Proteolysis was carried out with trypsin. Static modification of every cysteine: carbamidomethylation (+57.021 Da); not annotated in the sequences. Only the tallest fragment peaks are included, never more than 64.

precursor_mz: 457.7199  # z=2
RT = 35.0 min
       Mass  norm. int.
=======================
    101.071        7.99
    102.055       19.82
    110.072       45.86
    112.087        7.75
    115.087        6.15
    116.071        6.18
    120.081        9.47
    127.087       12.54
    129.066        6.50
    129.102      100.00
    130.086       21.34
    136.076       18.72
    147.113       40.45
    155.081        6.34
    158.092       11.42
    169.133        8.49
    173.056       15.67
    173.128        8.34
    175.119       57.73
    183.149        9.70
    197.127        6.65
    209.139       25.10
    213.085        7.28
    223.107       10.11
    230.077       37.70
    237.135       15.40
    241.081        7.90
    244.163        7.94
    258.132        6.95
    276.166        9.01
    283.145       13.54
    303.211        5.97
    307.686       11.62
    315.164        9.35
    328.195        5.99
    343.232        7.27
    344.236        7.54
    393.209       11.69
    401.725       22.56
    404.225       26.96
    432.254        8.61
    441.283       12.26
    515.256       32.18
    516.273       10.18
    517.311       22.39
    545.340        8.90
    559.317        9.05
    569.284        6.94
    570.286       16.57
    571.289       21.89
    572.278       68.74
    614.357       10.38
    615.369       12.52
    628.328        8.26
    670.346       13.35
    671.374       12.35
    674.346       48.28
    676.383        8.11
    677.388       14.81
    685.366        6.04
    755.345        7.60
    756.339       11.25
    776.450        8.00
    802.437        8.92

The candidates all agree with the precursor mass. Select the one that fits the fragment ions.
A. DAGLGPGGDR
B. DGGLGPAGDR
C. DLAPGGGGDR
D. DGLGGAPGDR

The peptide is DGGLGPAGDR (B). A count of matched b and y ions gives 1 for A, 7 for B, 1 for C and 5 for D.

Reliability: 99%
Peak identities:
| m/z | ion |
|---|---|
| 175.119 | y1 +R |
| 515.256 | y5 |
| 258.132 | y5^2 |
| 572.278 | y6 +G |
| 685.366 | y7 +L |
| 173.056 | b2 +DG |
| 230.077 | b3 +G |
| 158.092 | y1-NH3 |
| 112.087 | imm(R-NH3) |